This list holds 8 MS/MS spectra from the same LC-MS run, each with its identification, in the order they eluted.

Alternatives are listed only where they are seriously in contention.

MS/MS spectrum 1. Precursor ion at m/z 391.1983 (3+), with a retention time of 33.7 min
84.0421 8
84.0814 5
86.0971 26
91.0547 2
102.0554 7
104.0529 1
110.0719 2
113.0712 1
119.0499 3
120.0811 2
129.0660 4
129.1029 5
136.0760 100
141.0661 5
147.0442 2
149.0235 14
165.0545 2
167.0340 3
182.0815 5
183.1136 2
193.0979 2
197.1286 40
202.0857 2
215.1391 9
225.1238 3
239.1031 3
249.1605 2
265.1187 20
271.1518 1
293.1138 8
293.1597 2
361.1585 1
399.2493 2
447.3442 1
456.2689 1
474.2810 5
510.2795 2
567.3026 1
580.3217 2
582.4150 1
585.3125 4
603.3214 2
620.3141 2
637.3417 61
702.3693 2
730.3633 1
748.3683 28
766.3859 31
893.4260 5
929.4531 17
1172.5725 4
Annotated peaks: [(182.08, "y1"), (239.10, "y2"), (580.32, "y5"), (637.34, "y6"), (766.39, "y7"), (929.45, "y8"), (620.31, "y6-NH3"), (748.37, "y7-H2O"), (225.12, "b2-H2O"), (102.06, "a1"), (215.14, "a2"), (265.12, "internal YE-CO"), (271.15, "internal GGR"), (293.11, "internal YE"), (399.25, "internal GGRK"), (84.08, "imm K-NH3"), (86.10, "imm L/I"), (136.08, "imm Y")]
Likeliest peptide: ELYEGGRKGY
Confidence: confident
Mods: none
Elemental formula: C52H78N14O17
Matched intensity: 71%
Protein match: ATP-dependent DNA helicase Q5 (RECQL5, O94762)
Protein positions: 469-478

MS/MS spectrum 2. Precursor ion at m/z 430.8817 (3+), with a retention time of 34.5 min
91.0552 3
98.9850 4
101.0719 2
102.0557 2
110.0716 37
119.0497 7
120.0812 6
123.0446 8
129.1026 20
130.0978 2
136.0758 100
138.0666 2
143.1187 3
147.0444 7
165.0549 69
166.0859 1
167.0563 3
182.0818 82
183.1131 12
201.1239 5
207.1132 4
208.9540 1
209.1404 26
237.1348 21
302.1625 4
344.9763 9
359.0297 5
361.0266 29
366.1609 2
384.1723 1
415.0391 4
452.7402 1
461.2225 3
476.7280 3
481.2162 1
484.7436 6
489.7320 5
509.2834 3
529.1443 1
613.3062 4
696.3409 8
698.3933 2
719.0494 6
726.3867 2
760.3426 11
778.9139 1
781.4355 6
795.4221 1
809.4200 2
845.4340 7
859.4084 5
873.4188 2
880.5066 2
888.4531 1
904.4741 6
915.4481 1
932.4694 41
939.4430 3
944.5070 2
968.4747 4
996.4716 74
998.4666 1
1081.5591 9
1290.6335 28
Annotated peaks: [(182.08, "y1"), (237.13, "b2"), (384.17, "b3"), (481.22, "b4"), (939.44, "b9"), (996.47, "b10"), (366.16, "b3-H2O"), (461.22, "b9-H2O²⁺"), (932.47, "b10-CH4SO"), (489.73, "b10-H2O²⁺"), (209.14, "a2"), (968.47, "a10"), (1290.63, "p"), (110.07, "imm H"), (136.08, "imm Y")]
Likeliest peptide: HVM(+15.99)PRGSGTGIY
Confidence: confident
Mods: oxidation on M3
Elemental formula: C55H87N17O17S
Matched intensity: 58%
Protein match: 5'-3' exoribonuclease 2 (XRN2, Q9H0D6)
Protein positions: 820-831

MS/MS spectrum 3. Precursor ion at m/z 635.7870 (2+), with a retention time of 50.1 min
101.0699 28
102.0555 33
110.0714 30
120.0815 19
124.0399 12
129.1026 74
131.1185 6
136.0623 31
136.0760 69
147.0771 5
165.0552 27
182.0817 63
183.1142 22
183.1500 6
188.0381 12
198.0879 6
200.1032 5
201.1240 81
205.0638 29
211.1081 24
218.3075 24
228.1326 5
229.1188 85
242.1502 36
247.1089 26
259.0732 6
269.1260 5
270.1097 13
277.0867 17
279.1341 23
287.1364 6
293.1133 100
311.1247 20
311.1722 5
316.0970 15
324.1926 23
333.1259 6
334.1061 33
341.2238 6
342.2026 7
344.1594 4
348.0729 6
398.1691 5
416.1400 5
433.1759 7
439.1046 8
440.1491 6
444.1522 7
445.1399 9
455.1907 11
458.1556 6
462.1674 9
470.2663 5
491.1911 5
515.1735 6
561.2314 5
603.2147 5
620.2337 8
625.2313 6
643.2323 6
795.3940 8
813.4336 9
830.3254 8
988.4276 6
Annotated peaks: [(182.08, "y1"), (311.12, "y2"), (458.16, "y3"), (515.17, "y4"), (643.23, "y5"), (229.12, "b2"), (342.20, "b3"), (470.27, "b4"), (293.11, "y2-H2O"), (440.15, "y3-H2O"), (625.23, "y5-H2O"), (211.11, "b2-H2O"), (324.19, "b3-H2O"), (795.39, "b8-H2O"), (102.06, "a1"), (201.12, "a2"), (200.10, "internal AQ"), (205.06, "internal GM(+15.99)"), (242.15, "internal IQ"), (259.07, "internal M(+15.99)E-H2O"), (269.13, "internal QSA-H2O"), (277.09, "internal M(+15.99)E"), (287.14, "internal QSA"), (316.10, "internal GM(+15.99)E-H2O"), (333.13, "internal QGM(+15.99)"), (334.11, "internal GM(+15.99)E"), (344.16, "internal SAQG"), (462.17, "internal QGM(+15.99)E"), (101.07, "imm Q"), (136.08, "imm Y")]
Likeliest peptide: EVIQSAQGM(+15.99)EY
Confidence: confident
Mods: oxidation on M9
Elemental formula: C53H83N13O21S
Matched intensity: 62%
Protein match: Synergin gamma (SYNRG, Q9UMZ2)
Protein positions: 1160-1170

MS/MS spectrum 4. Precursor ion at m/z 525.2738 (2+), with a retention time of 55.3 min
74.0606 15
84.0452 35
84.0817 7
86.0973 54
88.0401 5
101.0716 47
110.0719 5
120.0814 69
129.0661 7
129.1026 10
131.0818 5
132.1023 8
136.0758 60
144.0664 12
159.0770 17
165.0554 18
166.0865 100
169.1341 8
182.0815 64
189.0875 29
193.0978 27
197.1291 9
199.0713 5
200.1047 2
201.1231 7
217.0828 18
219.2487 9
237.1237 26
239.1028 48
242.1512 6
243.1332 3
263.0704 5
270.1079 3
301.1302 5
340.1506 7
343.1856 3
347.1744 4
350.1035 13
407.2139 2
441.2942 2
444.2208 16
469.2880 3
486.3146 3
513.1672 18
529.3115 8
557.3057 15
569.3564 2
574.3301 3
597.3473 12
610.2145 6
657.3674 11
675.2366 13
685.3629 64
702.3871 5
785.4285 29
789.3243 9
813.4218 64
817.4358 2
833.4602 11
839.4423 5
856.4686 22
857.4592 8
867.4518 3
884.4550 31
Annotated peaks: [(166.09, "y1"), (237.12, "y2"), (833.46, "y7"), (217.08, "b2"), (444.22, "b4"), (557.31, "b5"), (685.36, "b6"), (343.19, "b6²⁺"), (813.42, "b7"), (407.21, "b7²⁺"), (884.46, "b8"), (347.17, "y3-H2O"), (199.07, "b2-H2O"), (270.11, "b3-H2O"), (88.04, "a1"), (189.09, "a2"), (529.31, "a5"), (657.37, "a6"), (785.43, "a7"), (856.47, "a8"), (200.10, "internal QA"), (242.15, "internal IQ"), (469.29, "internal ARIQ"), (74.06, "imm T"), (84.05, "imm Q-NH3"), (86.10, "imm L/I"), (101.07, "imm Q"), (120.08, "imm F")]
Likeliest peptide: DTARIQQAF
Confidence: confident
Mods: none
Elemental formula: C45H72N14O15
Matched intensity: 61%
Protein match: tRNA (adenine(37)-N6)-methyltransferase (TRMO, Q9BU70)
Protein positions: 236-244

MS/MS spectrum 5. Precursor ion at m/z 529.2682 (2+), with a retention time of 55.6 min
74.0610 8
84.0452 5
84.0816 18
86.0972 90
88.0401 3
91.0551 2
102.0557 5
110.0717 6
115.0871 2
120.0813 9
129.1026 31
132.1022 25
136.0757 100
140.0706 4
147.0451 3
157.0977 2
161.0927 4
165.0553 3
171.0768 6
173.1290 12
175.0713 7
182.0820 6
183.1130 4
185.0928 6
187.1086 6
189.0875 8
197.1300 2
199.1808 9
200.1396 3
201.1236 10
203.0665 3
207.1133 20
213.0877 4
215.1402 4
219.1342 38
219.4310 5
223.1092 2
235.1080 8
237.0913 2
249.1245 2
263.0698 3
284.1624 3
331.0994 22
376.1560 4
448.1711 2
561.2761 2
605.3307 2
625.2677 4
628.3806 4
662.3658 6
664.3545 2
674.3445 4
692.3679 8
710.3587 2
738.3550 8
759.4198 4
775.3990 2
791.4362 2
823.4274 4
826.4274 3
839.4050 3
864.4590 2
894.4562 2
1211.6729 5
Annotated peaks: [(132.10, "y1"), (219.13, "y2"), (823.43, "y7"), (894.46, "y8"), (235.11, "b2"), (625.27, "b5"), (738.36, "b6"), (839.41, "b7"), (201.12, "y2-H2O"), (775.40, "b7-CH4SO"), (207.11, "a2"), (710.36, "a6"), (161.09, "internal TS-CO"), (171.08, "internal TS-H2O"), (189.09, "internal TS"), (197.13, "internal LT-H2O"), (200.14, "internal AK"), (215.14, "internal LT"), (263.07, "internal DM(+15.99)"), (376.16, "internal DM(+15.99)L"), (74.06, "imm T"), (84.08, "imm K-NH3"), (86.10, "imm L/I"), (88.04, "imm D"), (136.08, "imm Y")]
Likeliest peptide: YAKDM(+15.99)LTSL
Confidence: confident
Mods: oxidation on M5
Elemental formula: C46H76N10O16S
Matched intensity: 64%
Protein match: Coiled-coil domain-containing protein 82 (CCDC82, Q8N4S0)
Protein positions: 369-377

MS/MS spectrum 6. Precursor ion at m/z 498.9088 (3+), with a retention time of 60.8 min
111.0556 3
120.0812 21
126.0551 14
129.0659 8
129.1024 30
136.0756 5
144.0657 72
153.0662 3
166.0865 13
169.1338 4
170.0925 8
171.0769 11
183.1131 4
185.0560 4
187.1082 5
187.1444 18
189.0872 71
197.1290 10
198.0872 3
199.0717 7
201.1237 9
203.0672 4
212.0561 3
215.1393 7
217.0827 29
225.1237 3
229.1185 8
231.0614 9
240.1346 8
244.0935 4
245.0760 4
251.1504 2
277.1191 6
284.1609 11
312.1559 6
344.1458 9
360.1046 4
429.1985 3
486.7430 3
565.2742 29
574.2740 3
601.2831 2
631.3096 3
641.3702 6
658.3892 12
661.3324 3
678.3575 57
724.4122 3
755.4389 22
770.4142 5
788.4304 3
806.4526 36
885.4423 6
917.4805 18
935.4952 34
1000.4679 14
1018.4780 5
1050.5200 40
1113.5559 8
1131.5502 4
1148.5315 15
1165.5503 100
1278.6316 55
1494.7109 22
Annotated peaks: [(166.09, "y1"), (565.27, "y4"), (678.36, "y5"), (806.45, "y6"), (935.50, "y7"), (1050.52, "y8"), (1165.55, "y9"), (1278.63, "y10"), (217.08, "b2"), (277.12, "y2-H2O"), (661.33, "y5-NH3"), (917.48, "y7-H2O"), (1148.53, "y9-NH3"), (574.27, "y9-H2O²⁺"), (631.31, "y10-NH3²⁺"), (199.07, "b2-H2O"), (312.16, "b3-H2O"), (189.09, "a2"), (1494.71, "p"), (187.14, "internal TI-CO"), (197.13, "internal TI-H2O"), (201.12, "internal ID-CO"), (203.07, "internal DD-CO"), (215.14, "internal TI"), (229.12, "internal ID"), (231.06, "internal DD"), (244.09, "internal NE"), (245.08, "internal DE"), (344.15, "internal IDD"), (360.10, "internal DDE"), (120.08, "imm F")]
Likeliest peptide: DTIDDEKLRNEF
Confidence: confident
Mods: none
Elemental formula: C63H99N17O25
Matched intensity: 69%
Protein match: Polyadenylate-binding protein 4-like (PABPC4L, P0CB38)
Protein positions: 302-313

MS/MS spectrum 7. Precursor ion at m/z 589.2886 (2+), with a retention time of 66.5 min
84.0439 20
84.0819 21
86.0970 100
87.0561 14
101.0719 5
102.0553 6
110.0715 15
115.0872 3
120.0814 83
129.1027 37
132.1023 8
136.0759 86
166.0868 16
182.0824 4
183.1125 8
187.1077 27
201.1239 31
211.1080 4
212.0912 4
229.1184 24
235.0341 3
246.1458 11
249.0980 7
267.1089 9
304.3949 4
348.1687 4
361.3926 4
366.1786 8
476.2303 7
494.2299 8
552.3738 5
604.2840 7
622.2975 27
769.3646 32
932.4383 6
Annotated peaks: [(132.10, "y1"), (246.15, "y2"), (267.11, "b2"), (366.18, "b3"), (622.30, "b5"), (769.36, "b6"), (229.12, "y2-NH3"), (249.10, "b2-H2O"), (348.17, "b3-H2O"), (476.23, "b4-H2O"), (604.28, "b5-H2O"), (102.06, "a1"), (84.04, "imm E-H2O"), (86.10, "imm L/I"), (87.06, "imm N"), (101.07, "imm Q"), (110.07, "imm H"), (120.08, "imm F"), (136.08, "imm Y")]
Likeliest peptide: EHVQQFYNL
Confidence: confident
Mods: none
Elemental formula: C54H76N14O16
Matched intensity: 72%
Protein match: Nuclear receptor subfamily 4 group A member 3 (NR4A3, Q92570)
Protein positions: 432-440

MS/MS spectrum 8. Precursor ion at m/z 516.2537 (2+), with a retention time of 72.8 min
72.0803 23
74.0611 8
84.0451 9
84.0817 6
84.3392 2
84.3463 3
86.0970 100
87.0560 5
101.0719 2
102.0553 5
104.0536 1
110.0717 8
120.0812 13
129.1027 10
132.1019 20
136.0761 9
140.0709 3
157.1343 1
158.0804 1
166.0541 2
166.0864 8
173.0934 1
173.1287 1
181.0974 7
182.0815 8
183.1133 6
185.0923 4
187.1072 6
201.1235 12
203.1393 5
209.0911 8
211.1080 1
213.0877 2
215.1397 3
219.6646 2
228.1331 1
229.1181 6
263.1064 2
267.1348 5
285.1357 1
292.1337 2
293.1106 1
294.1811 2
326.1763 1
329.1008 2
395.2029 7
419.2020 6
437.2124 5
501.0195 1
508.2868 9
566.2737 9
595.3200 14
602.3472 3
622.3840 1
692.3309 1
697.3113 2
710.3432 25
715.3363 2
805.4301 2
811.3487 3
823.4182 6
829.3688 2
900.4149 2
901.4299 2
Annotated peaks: [(132.10, "y1"), (203.14, "y2"), (229.12, "b2"), (437.21, "b4"), (829.37, "b7"), (900.41, "b8"), (211.11, "b2-H2O"), (419.20, "b4-H2O"), (566.27, "b5-H2O"), (697.31, "b6-H2O"), (811.35, "b7-H2O"), (102.06, "a1"), (201.12, "a2"), (285.14, "internal HF"), (72.08, "imm V"), (84.05, "imm E-H2O"), (86.10, "imm L/I"), (87.06, "imm N"), (104.05, "imm M"), (110.07, "imm H"), (120.08, "imm F")]
Likeliest peptide: EVAHFMNAL
Confidence: confident
Mods: none
Elemental formula: C46H70N12O13S
Matched intensity: 55%
Protein match: 5'-nucleotidase (NT5E, P21589)
Protein positions: 100-108

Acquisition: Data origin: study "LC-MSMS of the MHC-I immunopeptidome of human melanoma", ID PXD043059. The sample comes from Homo sapiens. Protease: none. The instrument was orbitrap.